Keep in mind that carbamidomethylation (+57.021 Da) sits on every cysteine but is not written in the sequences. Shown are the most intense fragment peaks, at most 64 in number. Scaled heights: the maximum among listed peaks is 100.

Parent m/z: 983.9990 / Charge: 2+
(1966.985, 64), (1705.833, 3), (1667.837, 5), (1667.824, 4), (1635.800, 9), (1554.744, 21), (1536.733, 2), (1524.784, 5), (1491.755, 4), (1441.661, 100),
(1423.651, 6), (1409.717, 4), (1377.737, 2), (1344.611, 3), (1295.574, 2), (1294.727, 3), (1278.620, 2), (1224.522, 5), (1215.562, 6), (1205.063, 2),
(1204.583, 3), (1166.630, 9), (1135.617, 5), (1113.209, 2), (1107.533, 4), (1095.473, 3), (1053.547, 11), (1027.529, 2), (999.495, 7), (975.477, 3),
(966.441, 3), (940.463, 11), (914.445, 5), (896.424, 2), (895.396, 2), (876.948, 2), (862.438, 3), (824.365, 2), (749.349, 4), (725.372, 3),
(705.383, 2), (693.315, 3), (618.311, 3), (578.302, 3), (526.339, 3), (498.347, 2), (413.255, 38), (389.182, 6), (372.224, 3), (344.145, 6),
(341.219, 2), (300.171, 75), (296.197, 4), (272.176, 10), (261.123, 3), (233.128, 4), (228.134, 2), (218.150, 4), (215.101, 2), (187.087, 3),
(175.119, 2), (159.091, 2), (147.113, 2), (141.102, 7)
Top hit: LWILPETDHLMAAEEAK
Estimated confidence: firm
Cleavages seen: 12 of 16; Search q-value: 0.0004; Source protein: Reticulocalbin-3 (NEMVEDRAFT_v1g190767, A7SKE6); Precursor neutral mass: 1965.983 Da; Residues the ladder does not order: L1-W2, T7-D8
Fragment ions:
147.113: y1
218.150: y2
618.311: y6
749.349: y7
862.438: y8
999.495: y9
1215.562: y11
1344.611: y12
1441.661: y13
1554.744: y14
1667.837: y15
300.171: b2
413.255: b3
526.339: b4
1491.755: b13
1423.651: y13-H2O
1536.733: y14-H2O
272.176: a2
498.347: a4
1966.985: parent
159.091: imm. W

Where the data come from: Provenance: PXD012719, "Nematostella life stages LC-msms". The sample under study is from Nematostella vectensis. Digested with trypsin. Spectrometer: Q Exactive. The software merged each recognised isotope cluster into one peak at charge 1.